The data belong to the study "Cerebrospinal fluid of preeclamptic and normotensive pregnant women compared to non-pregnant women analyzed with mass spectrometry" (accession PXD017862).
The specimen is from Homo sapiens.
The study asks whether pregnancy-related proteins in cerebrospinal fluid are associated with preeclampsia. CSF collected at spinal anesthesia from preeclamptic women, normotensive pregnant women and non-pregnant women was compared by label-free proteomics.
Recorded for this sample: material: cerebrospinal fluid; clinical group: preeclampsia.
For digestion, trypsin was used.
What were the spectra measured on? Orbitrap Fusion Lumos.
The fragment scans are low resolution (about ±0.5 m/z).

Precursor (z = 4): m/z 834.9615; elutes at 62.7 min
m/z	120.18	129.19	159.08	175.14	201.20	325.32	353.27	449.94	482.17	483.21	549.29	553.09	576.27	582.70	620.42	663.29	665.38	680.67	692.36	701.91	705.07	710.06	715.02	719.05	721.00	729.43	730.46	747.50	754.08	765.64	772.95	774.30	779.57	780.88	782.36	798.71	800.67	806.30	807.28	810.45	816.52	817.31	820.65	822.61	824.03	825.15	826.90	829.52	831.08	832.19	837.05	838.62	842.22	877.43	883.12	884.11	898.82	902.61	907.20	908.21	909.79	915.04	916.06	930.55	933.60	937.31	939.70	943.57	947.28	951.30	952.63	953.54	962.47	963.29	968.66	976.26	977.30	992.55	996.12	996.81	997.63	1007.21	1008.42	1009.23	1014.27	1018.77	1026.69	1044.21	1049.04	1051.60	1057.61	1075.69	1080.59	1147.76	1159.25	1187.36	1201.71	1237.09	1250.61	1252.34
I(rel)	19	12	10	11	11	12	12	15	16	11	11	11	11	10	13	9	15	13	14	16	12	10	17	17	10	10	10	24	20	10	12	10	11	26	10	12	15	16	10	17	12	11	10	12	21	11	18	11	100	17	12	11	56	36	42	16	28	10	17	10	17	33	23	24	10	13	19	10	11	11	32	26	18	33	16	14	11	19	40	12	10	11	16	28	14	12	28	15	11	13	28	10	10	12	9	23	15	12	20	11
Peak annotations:
175.14,y1
943.57,y7
842.22,y15^2+
816.52,b7
930.55,b8
996.12,y19-H2O^2+
120.18,immonium F
159.08,immonium W
Candidates: {"TWGFRAPNLVVSVLGGSGGPVLQTWLQDLLR": "fairly confident"}
Chemical formula: C154H242N42O41; Monoisotopic mass: 3335.8143 Da; Share of listed intensity explained: 11%; Backbone bonds with an ion: 5 of 30; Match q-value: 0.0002; Source protein: Transient receptor potential cation channel subfamily M member 4 (TRPM4, Q8TD43); Residues: 109-139; Order not fixed by the main ion series: T1-P7, L9-G16, S17-T24, W25-L30